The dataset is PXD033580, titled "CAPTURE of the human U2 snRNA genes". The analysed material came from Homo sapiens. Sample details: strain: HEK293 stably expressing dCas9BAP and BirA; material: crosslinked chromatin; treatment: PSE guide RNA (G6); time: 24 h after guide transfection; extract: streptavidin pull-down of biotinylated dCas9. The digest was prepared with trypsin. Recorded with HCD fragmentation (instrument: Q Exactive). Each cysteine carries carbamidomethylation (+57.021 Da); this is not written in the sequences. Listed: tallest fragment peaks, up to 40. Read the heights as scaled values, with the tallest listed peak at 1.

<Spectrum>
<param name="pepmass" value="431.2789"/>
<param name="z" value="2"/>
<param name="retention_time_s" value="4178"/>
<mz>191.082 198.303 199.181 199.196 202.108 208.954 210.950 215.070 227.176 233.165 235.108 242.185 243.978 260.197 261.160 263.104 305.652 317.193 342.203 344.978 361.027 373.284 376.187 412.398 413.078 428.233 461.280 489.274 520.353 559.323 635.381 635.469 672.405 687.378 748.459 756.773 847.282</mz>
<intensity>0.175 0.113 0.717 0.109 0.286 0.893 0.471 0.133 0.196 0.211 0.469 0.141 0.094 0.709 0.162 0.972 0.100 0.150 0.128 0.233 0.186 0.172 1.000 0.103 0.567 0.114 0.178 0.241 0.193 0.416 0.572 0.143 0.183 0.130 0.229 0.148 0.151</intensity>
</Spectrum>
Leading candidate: LLDFILK
Match probability: 0.99
Alternatives: none
Modifications: none
Explained intensity: 39%
Bond coverage: 5 of 6
Residues whose order the peaks leave open: L6-K7
Assigned peaks: 199.181 (a(2)); 227.176 (b(2)); 260.197 (y(2)); 342.203 (b(3)); 373.284 (y(3)); 376.187 (internal LDF); 461.280 (a(4)); 489.274 (b(4)); 520.353 (y(4)); 635.381 (y(5)); 748.459 (y(6))